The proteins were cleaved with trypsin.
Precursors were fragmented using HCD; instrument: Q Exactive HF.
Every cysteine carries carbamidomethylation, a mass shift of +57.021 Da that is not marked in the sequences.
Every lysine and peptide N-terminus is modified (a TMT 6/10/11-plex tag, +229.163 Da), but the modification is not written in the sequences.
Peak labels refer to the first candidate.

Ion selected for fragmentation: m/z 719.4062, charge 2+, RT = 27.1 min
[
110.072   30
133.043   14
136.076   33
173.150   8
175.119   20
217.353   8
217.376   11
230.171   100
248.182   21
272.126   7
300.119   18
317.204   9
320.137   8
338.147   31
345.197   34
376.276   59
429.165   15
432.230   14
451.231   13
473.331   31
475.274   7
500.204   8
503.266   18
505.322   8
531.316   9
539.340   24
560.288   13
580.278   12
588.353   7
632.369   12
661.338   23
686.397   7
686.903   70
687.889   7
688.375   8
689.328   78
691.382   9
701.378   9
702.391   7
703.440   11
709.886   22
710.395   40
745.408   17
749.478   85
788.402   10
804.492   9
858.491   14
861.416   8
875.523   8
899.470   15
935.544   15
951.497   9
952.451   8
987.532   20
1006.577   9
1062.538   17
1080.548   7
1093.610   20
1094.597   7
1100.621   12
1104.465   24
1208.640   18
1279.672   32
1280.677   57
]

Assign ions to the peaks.
136.076	immonium Y
230.171	tag ion
317.204	a1
345.197	b1
376.276	y1
432.230	b2
475.274	a3
503.266	b3
539.340	y2
560.288	b4
661.338	a5
689.328	b5
710.395	prec-H2O^2
749.478	y4
899.470	b7
935.544	y6
1006.577	y7
1062.538	b8
1093.610	y8

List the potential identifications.
#1 DSAGEPLYK, high

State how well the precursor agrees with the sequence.
Against the calculated m/z of 719.4031, the error is +4.3 ppm.

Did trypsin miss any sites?
No.

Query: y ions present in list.
y1, y2, y4, y6, y7 and y8.